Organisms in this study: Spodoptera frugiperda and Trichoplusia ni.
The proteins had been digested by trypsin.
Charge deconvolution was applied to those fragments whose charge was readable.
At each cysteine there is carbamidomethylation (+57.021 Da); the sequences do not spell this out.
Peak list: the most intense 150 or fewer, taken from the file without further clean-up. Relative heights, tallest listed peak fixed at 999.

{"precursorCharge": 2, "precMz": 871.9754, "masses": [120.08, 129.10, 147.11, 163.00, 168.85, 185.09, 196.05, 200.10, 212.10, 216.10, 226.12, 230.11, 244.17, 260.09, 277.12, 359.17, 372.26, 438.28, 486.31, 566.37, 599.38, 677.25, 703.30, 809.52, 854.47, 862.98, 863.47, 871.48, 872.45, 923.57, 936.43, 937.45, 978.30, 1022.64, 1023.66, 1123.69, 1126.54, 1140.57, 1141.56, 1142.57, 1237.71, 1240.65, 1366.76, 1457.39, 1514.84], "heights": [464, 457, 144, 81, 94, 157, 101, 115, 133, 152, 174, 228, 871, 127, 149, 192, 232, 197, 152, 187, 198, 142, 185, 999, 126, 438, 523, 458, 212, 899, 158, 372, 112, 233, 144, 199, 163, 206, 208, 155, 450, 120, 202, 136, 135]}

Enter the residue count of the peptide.
Residue count: 15.

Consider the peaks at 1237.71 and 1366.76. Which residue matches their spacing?
The gap comes to 129.05. The residue that fits is glutamate (E), residue mass 129.04.

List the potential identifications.
QTFENTVNPILNKPK
Match probability: 0.99

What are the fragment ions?
120.08 is F immonium, 129.10 is y1-H2O, 147.11 is y1, 212.10 is b2-H2O, 216.10 is int. NT, 230.11 is b2, 244.17 is y2, 277.12 is int. FE, 359.17 is b3-H2O, 372.26 is y3, 486.31 is y4, 566.37 is int. PILNK, 599.38 is y5, 703.30 is b6-H2O, 809.52 is y7, 862.98 is prec-H2O^2+, 863.47 is prec-NH3^2+, 923.57 is y8, 1022.64 is y9, 1123.69 is y10, 1126.54 is b10-H2O, 1237.71 is y11, 1366.76 is y12

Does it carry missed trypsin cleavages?
Missed sites: 0.

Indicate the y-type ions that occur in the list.
y1, y2, y3, y4, y5, y7, y8, y9, y10, y11 and y12.

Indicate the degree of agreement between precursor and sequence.
The theoretical value, m/z 871.9754, yields a relative error of 0.0 ppm.